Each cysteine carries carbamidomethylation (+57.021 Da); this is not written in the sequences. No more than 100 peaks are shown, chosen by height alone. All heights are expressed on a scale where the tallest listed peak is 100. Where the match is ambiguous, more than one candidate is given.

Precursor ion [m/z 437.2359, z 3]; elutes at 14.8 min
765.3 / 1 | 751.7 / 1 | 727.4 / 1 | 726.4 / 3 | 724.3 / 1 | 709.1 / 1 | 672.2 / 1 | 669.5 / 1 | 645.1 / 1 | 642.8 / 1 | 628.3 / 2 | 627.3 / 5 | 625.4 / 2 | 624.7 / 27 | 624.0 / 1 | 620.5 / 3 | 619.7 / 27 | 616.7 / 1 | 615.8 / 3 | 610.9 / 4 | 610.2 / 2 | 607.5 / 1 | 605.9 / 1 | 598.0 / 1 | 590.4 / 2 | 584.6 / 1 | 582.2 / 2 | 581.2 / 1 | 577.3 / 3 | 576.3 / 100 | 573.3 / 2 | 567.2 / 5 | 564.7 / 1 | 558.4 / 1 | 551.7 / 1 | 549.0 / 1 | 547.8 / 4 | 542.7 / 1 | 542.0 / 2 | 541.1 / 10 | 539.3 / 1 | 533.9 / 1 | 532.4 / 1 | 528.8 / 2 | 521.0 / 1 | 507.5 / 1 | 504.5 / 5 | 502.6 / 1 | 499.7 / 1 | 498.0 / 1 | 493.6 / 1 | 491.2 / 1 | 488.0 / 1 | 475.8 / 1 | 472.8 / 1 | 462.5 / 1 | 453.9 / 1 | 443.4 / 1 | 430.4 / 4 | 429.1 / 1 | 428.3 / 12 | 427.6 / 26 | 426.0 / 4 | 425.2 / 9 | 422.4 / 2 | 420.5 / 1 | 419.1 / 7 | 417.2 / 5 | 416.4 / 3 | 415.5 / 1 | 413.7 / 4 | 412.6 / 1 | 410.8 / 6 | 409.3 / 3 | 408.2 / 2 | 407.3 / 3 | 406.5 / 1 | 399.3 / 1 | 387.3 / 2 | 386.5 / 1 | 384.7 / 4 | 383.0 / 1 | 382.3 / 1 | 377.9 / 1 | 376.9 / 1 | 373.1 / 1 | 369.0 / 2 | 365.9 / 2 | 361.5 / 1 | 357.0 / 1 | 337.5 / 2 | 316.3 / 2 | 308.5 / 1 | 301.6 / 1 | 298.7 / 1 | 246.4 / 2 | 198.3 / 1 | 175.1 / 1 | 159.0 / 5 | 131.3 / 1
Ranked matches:
1) ASGSNQSAHLPLK, probability 99%
Modified residues: none; Calculated monoisotopic mass: 1308.6786 Da; Error: +5.5 ppm; Intensity explained: 38%; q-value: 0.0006; Protein: Protein translocase subunit SecY (secY, A0A2T5IP83); Residues: 249-261; Measured neutral mass: 1308.686 Da; Order not fixed by the main ion series: Q6-K13
Matched peaks:
159.0,b2+
417.2,b5+
504.5,y9++
547.8,y10++
576.3,y11++
619.7,y12++

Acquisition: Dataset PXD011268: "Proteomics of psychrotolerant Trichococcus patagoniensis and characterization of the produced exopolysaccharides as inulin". The sample under study is from Trichococcus patagoniensis. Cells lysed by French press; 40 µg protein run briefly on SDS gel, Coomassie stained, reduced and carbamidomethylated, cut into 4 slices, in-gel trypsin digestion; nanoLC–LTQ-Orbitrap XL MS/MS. Recorded for this sample: strain: DSM 18806T; material: cells; treatment: growth at 30 °C; extract: French press lysate, in-gel tryptic digest; fraction: gel slice c. The digestion used trypsin. The method of fragmentation was CID. MS2 resolution: low (0.5 m/z tolerance).